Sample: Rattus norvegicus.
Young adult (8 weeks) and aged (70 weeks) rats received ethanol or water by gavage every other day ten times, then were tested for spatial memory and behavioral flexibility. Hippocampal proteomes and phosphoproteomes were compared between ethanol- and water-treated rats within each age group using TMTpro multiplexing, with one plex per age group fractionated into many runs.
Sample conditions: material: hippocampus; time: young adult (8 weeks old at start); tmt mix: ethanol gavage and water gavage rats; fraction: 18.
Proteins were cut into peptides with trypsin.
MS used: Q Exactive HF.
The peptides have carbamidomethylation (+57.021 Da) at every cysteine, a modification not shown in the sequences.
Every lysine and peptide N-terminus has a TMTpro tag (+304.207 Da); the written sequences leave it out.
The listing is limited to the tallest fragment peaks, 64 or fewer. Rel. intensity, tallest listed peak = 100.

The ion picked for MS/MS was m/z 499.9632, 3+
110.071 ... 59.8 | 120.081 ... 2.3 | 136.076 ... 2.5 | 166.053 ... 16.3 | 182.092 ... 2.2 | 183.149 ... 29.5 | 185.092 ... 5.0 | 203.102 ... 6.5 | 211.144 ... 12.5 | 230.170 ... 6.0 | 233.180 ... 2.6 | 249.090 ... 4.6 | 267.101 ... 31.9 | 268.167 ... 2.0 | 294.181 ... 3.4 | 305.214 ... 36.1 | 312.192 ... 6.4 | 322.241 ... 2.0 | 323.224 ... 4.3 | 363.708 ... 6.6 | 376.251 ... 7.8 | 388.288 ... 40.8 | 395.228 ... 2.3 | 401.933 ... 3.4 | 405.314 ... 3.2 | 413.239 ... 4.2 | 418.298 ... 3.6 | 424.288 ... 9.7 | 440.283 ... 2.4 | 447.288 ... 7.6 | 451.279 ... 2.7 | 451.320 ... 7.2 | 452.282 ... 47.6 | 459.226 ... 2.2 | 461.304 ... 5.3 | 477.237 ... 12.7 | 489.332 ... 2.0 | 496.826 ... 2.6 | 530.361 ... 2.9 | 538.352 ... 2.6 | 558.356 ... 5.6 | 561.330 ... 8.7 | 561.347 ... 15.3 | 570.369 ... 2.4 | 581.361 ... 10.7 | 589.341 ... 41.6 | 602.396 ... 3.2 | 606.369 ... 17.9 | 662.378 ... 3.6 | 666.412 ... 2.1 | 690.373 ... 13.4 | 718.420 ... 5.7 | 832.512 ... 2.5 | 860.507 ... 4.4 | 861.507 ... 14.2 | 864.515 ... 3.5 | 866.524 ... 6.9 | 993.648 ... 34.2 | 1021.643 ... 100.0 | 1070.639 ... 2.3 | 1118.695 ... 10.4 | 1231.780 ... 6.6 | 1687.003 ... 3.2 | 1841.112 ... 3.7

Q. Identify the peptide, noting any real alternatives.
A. FHKPITM[+15.9949] (0.99)

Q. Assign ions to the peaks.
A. y1 at 166.053 | y2 at 267.101 | y4 at 477.237 | b1 at 452.282 | b2 at 589.341 | b3 at 1021.643 | b4 at 1118.695 | b5 at 1231.780 | y2-CH4SO at 203.102 | y2-H2O at 249.090 | y4-CH4SO at 413.239 | y4-H2O at 459.226 | a1 at 424.288 | a2 at 561.347 | a3 at 993.648 | PI-CO internal at 183.149 | PI internal at 211.144 | PIT-H2O internal at 294.181 | PIT internal at 312.192 | KP internal at 530.361 | HK internal at 570.369 | immonium H at 110.071 | immonium F at 120.081 | tag ion at 305.214

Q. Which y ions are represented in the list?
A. y1, y2 and y4.

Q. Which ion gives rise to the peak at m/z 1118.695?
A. The ion at m/z 1118.695 is b4, corresponding to the first 4 residues (FHKP), charge 1+.